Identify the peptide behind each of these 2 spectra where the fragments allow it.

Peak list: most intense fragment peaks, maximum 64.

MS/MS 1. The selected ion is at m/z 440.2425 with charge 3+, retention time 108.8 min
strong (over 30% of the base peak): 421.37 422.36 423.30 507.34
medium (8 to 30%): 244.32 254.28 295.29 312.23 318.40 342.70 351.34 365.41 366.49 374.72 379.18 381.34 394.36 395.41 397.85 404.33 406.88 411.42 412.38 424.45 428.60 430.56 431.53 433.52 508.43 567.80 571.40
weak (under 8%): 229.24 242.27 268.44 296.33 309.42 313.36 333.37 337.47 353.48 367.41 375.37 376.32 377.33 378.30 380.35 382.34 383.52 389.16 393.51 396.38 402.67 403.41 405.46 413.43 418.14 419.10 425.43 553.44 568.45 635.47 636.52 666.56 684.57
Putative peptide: FFLVAGLNYFK
Chance of being right: 0.85
Other candidates: other (0.15)
Chemical formula: C68H95N13O14; Protein match: Protein FAM135B (FAM135B, Q49AJ0); Measured neutral mass: 1317.706 Da; Residues the ladder does not order: L3-V4, A5-G6, N8-K11
Peak assignments: 295.29: b2, 318.40: b6(2+), 342.70: y5(2+), 374.72: b7(2+), 406.88: y7(2+), 507.34: b4, 508.43: b4 13C, 571.40: y4, 635.47: b6, 684.57: y5

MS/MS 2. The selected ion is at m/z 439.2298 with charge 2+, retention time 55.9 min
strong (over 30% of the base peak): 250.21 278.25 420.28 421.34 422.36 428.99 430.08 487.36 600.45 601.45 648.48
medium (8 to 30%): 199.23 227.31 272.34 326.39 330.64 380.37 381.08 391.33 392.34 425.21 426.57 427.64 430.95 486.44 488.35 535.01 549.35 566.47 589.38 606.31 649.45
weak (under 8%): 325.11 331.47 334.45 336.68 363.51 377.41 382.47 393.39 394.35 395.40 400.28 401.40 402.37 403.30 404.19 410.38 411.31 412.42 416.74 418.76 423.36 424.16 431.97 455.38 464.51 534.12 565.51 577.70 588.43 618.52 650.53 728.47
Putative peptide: NYLSQPR
Chance of being right: 0.75
Other candidates: other (0.25)
Measured neutral mass: 876.445 Da
Peak assignments: 250.21: a2, 272.34: y2, 278.25: b2, 391.33: b3, 392.34: b3 13C, 400.28: y3, 487.36: y4, 488.35: y4 13C, 588.43: b5-H2O, 589.38: b5-NH3, 600.45: y5, 601.45: y5 13C, 606.31: b5

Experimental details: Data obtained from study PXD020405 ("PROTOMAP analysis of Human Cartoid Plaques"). The biological material was derived from Homo sapiens. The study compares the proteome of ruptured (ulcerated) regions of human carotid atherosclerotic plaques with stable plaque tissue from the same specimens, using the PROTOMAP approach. Sample conditions: material: carotid atherosclerotic plaque tissue; clinical group: carotid atherosclerosis; method: SDS-PAGE in-gel tryptic digest, label-free LC-MS/MS; fraction: gel band 10. Cleaved with trypsin. Fragmentation by CID. Low-resolution MS/MS; allow 0.5 m/z on fragment masses.